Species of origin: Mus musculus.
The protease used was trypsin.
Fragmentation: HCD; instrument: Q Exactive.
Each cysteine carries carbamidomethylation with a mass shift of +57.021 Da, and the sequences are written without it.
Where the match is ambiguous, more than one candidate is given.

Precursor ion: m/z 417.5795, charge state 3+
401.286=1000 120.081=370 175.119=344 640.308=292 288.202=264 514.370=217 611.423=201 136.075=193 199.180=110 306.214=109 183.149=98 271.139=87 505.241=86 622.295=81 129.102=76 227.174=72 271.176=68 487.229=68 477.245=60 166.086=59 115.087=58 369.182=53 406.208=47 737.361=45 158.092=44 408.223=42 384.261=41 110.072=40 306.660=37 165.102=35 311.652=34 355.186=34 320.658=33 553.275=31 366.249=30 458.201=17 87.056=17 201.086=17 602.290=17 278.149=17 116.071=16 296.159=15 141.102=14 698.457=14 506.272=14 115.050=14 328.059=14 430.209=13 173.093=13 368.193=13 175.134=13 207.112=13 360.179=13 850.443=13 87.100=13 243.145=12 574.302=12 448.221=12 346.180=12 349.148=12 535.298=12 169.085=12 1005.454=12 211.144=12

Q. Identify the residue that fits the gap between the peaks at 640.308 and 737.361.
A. It works out to 97.053, which fits proline (P) (residue mass 97.053).

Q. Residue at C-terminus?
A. R (arginine).

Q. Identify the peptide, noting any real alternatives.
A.
  YK(gg)FSPILIR (0.95)

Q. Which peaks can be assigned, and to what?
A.
  120.081 Imm-F
  136.075 Imm-Y
  158.092 y1-17
  175.119 y1
  183.149 int PI-28
  199.180 int IL-28
  211.144 int PI
  227.174 int IL
  271.176 y2-17
  288.202 y2
  306.214 y5(2+)
  311.652 b4-18(2+)
  320.658 b4(2+)
  360.179 b5-18(2+)
  369.182 b5(2+)
  384.261 y3-17
  401.286 y3
  406.208 b2
  477.245 int K(gg)FS
  514.370 y4
  553.275 b3
  611.423 y5
  622.295 b4-18
  640.308 b4
  698.457 y6
  737.361 b5
  850.443 b6